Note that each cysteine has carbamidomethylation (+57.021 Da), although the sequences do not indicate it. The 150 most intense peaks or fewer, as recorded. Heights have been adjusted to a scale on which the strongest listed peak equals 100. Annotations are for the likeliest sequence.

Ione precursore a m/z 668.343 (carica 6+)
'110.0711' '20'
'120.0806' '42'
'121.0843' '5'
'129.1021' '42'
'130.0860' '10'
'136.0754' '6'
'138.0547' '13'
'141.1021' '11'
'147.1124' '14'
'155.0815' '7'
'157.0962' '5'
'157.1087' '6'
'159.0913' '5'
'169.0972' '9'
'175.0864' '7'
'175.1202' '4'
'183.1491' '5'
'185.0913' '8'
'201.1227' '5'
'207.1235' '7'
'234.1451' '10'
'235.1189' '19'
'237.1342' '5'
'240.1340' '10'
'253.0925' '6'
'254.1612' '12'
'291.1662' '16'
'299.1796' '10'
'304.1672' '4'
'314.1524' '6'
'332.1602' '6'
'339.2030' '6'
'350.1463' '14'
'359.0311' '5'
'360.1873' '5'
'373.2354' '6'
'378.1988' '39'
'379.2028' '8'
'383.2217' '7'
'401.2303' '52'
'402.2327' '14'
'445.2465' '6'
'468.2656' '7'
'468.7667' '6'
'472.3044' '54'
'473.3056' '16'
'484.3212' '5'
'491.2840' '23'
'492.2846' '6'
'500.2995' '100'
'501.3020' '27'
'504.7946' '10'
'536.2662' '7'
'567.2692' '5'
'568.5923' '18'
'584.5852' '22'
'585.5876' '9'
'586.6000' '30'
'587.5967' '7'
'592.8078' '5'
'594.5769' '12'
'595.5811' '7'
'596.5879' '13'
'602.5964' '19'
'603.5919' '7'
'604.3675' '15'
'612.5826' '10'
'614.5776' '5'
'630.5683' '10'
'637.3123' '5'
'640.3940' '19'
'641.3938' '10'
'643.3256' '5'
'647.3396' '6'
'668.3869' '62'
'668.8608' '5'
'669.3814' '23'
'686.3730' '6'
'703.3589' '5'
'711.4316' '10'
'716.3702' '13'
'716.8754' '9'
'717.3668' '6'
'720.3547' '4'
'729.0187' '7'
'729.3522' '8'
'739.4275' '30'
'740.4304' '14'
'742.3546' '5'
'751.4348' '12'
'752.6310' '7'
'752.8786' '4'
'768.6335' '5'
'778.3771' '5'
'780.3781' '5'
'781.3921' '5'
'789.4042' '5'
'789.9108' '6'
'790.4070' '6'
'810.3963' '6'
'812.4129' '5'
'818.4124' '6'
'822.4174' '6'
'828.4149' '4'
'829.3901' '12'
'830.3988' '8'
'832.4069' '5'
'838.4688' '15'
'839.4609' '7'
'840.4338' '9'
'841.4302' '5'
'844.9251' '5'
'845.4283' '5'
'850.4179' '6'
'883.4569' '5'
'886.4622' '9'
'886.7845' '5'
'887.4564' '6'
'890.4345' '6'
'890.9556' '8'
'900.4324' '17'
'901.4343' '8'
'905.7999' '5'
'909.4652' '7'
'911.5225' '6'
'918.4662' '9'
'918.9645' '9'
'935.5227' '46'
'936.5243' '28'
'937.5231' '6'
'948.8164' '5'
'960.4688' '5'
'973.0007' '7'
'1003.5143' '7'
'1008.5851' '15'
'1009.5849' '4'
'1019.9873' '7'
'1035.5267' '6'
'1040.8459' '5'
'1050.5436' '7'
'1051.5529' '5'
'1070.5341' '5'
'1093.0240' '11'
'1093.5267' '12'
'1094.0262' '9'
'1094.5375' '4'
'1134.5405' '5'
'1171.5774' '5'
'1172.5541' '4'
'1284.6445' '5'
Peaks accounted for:
* 110.07 = immonium H
* 120.08 = immonium F
* 121.08 = immonium F+i
* 129.10 = y1-18
* 130.09 = y1-17
* 141.10 = internal PA-28
* 147.11 = y1
* 157.10 = internal PS-28
* 159.09 = immonium W
* 169.10 = internal PA
* 185.09 = internal PS
* 201.12 = internal VT
* 207.12 = internal HP-28
* 234.15 = y2
* 235.12 = internal HP
* 237.13 = b2-17
* 240.13 = internal PAA
* 253.09 = internal HD
* 254.16 = b2
* 291.17 = y3
* 299.18 = b5^2
* 314.15 = internal PSF-18
* 332.16 = internal PSF
* 339.20 = internal VPAA
* 350.15 = internal PHD
* 360.19 = y4-18
* 373.24 = a3
* 378.20 = y4
* 379.20 = y4+i
* 383.22 = b3-18
* 401.23 = b3
* 402.23 = b3+i
* 445.25 = internal PSFL
* 468.27 = y9^2
* 468.77 = y9^2+i
* 472.30 = a4
* 473.31 = a4+i
* 491.28 = y5
* 492.28 = y5+i
* 500.30 = b4
* 501.30 = b4+i
* 567.27 = b14^3
* 604.37 = y6
* 637.31 = b11-18^2
* 711.43 = a7
* 739.43 = b7
* 740.43 = b7+i
* 751.43 = y7
* 838.47 = y8
* 886.46 = b8
* 909.47 = y16-17^2
* 935.52 = y9
* 936.52 = y9+i
* 937.52 = y9+2i
* 1050.54 = y10
* 1051.55 = y10+i
Match: RPFVPAAM[Oxidation]FEEHRDVTTGIAWRHPHDPSFLLSGSK (0.99)
Modified residues: oxidation on M8
Calculated monoisotopic mass: 4003.9904 Da
Backbone bonds with an ion: 17 of 34
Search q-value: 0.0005
Precursor neutral mass: 4004.014 Da
Order not shown by the fragments: R1-P2, F9-D14, V15-H25

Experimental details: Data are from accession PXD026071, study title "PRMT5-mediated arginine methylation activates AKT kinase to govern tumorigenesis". The biological material was derived from Homo sapiens. Digestion of the proteins employed trypsin. Instrument: Orbitrap Fusion Lumos; fragmentation: HCD.